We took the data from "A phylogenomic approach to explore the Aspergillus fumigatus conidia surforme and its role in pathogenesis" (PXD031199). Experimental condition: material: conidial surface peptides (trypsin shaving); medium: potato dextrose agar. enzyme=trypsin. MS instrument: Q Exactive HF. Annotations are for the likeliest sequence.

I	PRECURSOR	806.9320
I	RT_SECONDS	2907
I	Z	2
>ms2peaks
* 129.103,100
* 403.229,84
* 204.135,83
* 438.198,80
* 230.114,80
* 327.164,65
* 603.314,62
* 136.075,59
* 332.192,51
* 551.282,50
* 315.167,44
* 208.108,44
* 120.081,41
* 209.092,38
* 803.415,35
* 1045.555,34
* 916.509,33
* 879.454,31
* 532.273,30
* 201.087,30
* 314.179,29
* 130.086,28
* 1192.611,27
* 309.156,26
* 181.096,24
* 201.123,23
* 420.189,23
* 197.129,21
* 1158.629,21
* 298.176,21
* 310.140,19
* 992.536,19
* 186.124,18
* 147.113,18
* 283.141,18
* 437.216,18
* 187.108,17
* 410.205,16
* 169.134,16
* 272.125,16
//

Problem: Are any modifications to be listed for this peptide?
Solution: No, none.

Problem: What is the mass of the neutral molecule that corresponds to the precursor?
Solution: The expression (m/z − 1.00728) × 2 evaluates to 1611.849 Da.

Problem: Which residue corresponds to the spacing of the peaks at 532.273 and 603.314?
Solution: The residue matching the gap of 71.041 is alanine (A), residue mass 71.037.

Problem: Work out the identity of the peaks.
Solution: 147.113 is y1 +K; 204.135 is y2 +G; 332.192 is y3 +Q; 403.229 is y4 +A; 532.273 is y5 +E; 603.314 is y6 +A; 916.509 is y9 +LSI; 1045.555 is y10 +E; 1158.629 is y11 +L; 327.164 is b3 +QPT; 129.103 is y1-18; 130.086 is y1-17; 186.124 is y2-18; 187.108 is y2-17; 315.167 is y3-17; 208.108 is b2-18; 209.092 is b2-17; 309.156 is b3-18; 310.140 is b3-17; 437.216 is b4-18; 438.198 is b4-17; 551.282 is b5-17; 879.454 is b8-18; 992.536 is b9-18; 1192.611 is b11-18; 201.087 is internal AE; 201.123 is internal LS; 230.114 is internal TQ; 272.125 is internal AEA

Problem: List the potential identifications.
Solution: QPTQLELSIAEAQGK - near certain